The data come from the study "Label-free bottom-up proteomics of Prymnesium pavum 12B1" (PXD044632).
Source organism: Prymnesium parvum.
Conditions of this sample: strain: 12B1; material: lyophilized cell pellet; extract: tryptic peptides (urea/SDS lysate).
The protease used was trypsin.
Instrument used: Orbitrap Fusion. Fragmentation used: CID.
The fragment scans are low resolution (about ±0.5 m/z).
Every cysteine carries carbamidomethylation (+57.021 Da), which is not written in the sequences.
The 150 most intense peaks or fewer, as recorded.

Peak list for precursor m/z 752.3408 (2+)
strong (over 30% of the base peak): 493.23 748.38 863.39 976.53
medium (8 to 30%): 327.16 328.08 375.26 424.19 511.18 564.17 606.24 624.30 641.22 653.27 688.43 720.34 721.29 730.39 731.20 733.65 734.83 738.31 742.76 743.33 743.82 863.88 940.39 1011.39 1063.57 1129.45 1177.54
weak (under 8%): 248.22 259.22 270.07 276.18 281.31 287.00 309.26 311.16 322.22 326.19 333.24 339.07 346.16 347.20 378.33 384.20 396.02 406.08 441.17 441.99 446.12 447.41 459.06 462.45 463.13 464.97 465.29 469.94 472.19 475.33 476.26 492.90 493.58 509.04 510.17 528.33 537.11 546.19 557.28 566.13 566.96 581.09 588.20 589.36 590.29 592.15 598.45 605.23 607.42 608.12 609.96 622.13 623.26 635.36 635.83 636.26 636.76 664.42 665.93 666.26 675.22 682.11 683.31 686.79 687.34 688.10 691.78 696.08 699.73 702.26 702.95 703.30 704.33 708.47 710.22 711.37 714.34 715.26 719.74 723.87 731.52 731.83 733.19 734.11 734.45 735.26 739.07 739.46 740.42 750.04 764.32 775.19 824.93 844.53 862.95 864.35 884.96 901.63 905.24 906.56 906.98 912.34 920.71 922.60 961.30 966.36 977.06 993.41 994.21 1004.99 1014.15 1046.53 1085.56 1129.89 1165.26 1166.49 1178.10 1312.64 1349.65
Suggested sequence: GPGDNSLDP[+15.9949]AAGNFR
Confidence: 90%
Calculated monoisotopic mass: 1502.6750 Da | Intensity explained: 50% | Bonds covered: 10 of 14 | Neutral mass: 1502.667 Da | Order not fixed by the main ion series: G1-P2, G3-D4, G12-N13, F14-R15
Peak labels: 322.22 y2, 327.16 b4, 424.19 b5-NH3, 441.17 b5, 441.99 b5 M+1, 493.23 y4, 510.17 b6-H2O, 511.18 b6-NH3, 564.17 y5, 623.26 b7-H2O, 624.30 b7-NH3, 635.36 y6, 641.22 b7, 730.39 y7-H2O, 738.31 b8-H2O, 743.33 precursor-H2O++, 748.38 y7, 863.39 y8, 940.39 b10, 976.53 y9, 993.41 b11-H2O, 994.21 b11-H2O M+1, 1011.39 b11, 1063.57 y10, 1177.54 y11, 1349.65 y13